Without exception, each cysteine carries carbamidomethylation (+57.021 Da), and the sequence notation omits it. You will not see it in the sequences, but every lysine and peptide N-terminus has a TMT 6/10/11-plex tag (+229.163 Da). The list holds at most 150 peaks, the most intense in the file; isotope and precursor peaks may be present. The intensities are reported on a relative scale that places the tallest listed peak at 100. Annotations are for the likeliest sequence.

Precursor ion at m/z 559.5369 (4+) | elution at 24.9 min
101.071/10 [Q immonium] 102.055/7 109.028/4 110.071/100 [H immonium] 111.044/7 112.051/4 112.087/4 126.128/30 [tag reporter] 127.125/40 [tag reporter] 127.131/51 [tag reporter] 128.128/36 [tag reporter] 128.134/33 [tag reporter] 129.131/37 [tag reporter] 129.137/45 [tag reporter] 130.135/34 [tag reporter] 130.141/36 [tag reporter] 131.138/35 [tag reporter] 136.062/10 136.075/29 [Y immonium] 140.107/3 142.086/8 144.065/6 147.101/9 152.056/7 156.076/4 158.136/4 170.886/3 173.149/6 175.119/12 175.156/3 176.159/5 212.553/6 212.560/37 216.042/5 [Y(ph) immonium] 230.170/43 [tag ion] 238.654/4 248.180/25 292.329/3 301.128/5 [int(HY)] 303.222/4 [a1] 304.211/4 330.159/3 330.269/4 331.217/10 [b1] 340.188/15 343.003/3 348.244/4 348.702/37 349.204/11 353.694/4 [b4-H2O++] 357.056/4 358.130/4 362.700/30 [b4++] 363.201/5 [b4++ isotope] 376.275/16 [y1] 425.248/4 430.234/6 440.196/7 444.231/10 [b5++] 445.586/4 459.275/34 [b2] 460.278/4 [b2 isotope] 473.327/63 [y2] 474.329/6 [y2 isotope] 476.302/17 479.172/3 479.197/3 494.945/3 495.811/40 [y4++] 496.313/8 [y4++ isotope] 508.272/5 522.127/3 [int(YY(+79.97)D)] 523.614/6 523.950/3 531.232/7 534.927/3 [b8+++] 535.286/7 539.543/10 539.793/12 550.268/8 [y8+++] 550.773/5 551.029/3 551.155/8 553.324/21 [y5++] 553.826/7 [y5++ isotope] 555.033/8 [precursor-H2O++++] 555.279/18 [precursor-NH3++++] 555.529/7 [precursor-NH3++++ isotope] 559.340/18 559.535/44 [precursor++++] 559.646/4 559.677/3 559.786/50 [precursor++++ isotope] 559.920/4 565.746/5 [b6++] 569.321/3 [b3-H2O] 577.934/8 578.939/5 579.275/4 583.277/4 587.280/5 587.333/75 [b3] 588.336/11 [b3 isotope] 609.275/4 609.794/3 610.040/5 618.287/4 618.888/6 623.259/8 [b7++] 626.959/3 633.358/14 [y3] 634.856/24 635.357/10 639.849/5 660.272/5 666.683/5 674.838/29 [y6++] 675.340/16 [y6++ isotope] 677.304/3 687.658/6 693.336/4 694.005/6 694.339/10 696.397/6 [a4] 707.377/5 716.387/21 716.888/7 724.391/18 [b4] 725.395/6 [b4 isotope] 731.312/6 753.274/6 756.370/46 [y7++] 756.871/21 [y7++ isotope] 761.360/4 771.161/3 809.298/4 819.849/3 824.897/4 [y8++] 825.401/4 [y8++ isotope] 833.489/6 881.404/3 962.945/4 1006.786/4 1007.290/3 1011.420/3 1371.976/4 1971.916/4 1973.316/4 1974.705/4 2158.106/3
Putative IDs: {"TQQHYY(+79.97)DKCPK": "90%", "TQQHY(+79.97)YDKCPK": "5%"}
These differ only in where the modification sits.
Modifications: phosphorylation on Y6; Elemental formula: C88[13C]12H155N21[15N]3O29PS; Monoisotopic mass: 2234.1164 Da; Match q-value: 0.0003; Source protein: Glycogen phosphorylase, liver form (PYGL, P06737); Protein positions: 71-81; Observed mass: 2234.118 Da

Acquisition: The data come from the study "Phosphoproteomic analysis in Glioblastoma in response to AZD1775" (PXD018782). The sample material stems from Homo sapiens. The study characterises how the WEE1 inhibitor AZD1775 changes tyrosine and motif-specific serine/threonine phosphorylation in glioblastoma patient-derived xenograft lines. Tumour tissue samples were TMT-labelled and multiplexed, then phosphopeptides were enriched and measured by LC-MS/MS, so each run holds several treatment conditions. Recorded for this sample: strain: patient-derived xenograft line GBM12; material: glioblastoma xenograft tumour tissue; health: glioblastoma; method: TMT10plex labelling. For digestion, trypsin was used. Fragmentation type: HCD.